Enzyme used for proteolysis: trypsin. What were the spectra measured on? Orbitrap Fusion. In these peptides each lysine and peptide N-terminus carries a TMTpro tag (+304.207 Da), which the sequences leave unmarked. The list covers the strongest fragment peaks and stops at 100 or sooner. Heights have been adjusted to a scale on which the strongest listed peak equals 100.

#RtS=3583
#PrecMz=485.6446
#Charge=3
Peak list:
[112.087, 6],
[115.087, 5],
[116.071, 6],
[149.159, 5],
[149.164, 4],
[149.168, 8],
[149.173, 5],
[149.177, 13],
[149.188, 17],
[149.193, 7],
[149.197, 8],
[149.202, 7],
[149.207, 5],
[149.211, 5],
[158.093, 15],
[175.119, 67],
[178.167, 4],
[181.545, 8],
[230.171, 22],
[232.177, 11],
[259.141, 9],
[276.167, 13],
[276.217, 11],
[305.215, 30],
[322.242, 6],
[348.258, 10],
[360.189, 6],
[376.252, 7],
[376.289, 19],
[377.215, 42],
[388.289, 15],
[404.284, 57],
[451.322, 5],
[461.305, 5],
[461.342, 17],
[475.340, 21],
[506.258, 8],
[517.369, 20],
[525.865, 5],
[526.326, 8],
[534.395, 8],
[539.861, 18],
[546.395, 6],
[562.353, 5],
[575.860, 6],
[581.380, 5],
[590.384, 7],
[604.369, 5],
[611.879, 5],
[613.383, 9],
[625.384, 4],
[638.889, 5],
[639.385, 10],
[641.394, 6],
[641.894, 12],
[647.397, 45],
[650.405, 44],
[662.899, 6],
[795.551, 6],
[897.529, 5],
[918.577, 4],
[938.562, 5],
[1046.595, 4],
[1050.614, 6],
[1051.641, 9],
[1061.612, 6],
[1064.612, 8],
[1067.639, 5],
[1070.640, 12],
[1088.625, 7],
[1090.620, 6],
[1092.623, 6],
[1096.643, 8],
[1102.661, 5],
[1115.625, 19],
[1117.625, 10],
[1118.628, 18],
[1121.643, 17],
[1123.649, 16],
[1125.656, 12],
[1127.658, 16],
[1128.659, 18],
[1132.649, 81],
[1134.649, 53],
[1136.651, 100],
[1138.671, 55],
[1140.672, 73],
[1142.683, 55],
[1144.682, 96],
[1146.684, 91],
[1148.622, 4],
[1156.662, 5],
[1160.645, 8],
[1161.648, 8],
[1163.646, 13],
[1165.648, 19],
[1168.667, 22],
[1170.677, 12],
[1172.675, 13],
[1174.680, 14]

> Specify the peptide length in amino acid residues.
7 amino acid residues.

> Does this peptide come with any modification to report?
The answer is no.

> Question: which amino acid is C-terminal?
R, that is, arginine.

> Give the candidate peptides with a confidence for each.
VIKETTR, 0.99

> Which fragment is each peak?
[(175.119, "y1"), (404.284, "b1"), (377.215, "y3"), (305.215, "cleaved tag"), (475.340, "b3++"), (517.369, "b2"), (376.289, "a1"), (539.861, "b4++"), (158.093, "y1-NH3"), (276.167, "y2"), (1051.641, "y6"), (259.141, "y2-NH3"), (506.258, "y4"), (526.326, "y6++"), (590.384, "b5++"), (360.189, "y3-NH3"), (112.087, "imm. R-NH3"), (938.562, "y5"), (581.380, "b5-H2O++")]